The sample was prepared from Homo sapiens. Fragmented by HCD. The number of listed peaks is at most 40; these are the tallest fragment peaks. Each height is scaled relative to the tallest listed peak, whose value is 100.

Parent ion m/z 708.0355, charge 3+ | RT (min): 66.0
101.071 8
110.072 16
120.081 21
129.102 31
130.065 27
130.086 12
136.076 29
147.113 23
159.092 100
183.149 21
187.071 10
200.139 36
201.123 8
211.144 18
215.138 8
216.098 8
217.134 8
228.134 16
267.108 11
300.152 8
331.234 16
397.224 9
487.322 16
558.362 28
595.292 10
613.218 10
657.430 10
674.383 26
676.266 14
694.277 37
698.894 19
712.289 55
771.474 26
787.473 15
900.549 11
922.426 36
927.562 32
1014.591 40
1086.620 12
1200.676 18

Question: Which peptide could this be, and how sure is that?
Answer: EHGDSSVPLWSGVNVAGVALK
Confidence in the match: 99%
Competing matches: none found

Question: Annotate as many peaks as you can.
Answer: 110.072 [imm(H)]; 129.102 [y1-18]; 130.086 [y1-17]; 147.113 [y1]; 159.092 [imm(W)]; 183.149 [int(PL-28)]; 211.144 [int(PL)]; 228.134 [int(VAG)]; 267.108 [b2]; 331.234 [y3]; 397.224 [int(PLW)]; 487.322 [y5]; 558.362 [y6]; 613.218 [b6]; 657.430 [y7]; 694.277 [b7-18]; 712.289 [b7]; 771.474 [y8]; 922.426 [b9]; 927.562 [y10]; 1014.591 [y11]; 1200.676 [y12]

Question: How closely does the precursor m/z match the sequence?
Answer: Computed m/z 708.0358, giving -0.4 ppm error.

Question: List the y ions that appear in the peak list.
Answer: y1, y3, y5, y6, y7, y8, y10, y11 and y12.

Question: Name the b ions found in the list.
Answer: b2, b6, b7 and b9.

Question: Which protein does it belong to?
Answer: L-lactate dehydrogenase C chain (LDHC, P07864), residues 192 to 212.